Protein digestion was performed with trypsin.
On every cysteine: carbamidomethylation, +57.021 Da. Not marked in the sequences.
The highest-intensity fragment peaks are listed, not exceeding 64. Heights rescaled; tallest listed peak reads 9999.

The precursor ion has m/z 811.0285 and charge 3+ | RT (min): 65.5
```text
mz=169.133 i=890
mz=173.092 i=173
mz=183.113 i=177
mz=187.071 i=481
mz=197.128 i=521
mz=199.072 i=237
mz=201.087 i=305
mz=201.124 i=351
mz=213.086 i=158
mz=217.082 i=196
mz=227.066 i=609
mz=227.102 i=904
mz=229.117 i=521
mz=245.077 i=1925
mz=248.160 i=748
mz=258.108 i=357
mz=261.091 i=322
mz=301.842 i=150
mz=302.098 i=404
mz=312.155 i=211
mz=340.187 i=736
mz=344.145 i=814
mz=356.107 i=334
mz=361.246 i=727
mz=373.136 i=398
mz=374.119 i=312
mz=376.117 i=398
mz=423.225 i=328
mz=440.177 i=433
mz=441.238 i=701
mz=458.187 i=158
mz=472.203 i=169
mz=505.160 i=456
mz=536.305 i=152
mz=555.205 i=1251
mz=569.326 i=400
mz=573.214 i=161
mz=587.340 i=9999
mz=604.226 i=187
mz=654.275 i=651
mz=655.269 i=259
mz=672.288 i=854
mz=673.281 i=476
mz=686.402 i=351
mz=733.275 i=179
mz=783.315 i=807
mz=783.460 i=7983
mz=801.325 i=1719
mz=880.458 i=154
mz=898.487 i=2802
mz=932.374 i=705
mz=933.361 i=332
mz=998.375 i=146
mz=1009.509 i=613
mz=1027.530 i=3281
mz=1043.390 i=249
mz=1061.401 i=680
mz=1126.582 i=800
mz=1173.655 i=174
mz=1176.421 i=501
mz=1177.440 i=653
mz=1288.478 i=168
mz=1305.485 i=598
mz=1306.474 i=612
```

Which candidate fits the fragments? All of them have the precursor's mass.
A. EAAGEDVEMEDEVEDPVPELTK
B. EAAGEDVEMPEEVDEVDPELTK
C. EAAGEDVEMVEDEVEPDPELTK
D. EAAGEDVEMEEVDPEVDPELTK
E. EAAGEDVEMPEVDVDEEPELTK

EAAGEDVEMEDEVEDPVPELTK (A). The number of matched b and y ions is 17 for A, 9 for B, 10 for C, 11 for D and 9 for E.

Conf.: 99%
Interpreted peaks: {"169.133": "internal-PV-CO", "173.092": "a2", "187.071": "internal-GE", "197.128": "internal-PV", "201.087": "b2", "201.124": "internal-VE-CO", "213.086": "internal-DP", "217.082": "internal-ED-CO", "227.066": "internal-ED-H2O", "227.102": "internal-PE", "229.117": "internal-VE", "245.077": "internal-ED", "248.160": "y2", "258.108": "internal-AGE", "261.091": "internal-EM", "302.098": "internal-GED", "312.155": "internal-DPV", "340.187": "internal-PEL", "344.145": "internal-EDV", "356.107": "internal-EDE-H2O", "361.246": "y3", "373.136": "internal-AGED", "374.119": "internal-EDE", "376.117": "internal-MED", "423.225": "internal-PVPE", "440.177": "b5-H2O", "441.238": "y8-NH3++", "458.187": "b5", "505.160": "internal-EMED", "536.305": "internal-PVPEL", "555.205": "b6-H2O", "569.326": "y5-H2O", "573.214": "b6", "587.340": "y5", "654.275": "b7-H2O", "672.288": "b7", "686.402": "y6", "783.315": "b8-H2O", "783.460": "y7", "801.325": "b8", "898.487": "y8", "932.374": "b9", "1009.509": "y9-H2O", "1027.530": "y9", "1043.390": "b10-H2O", "1061.401": "b10", "1126.582": "y10", "1176.421": "b11", "1305.485": "b12"}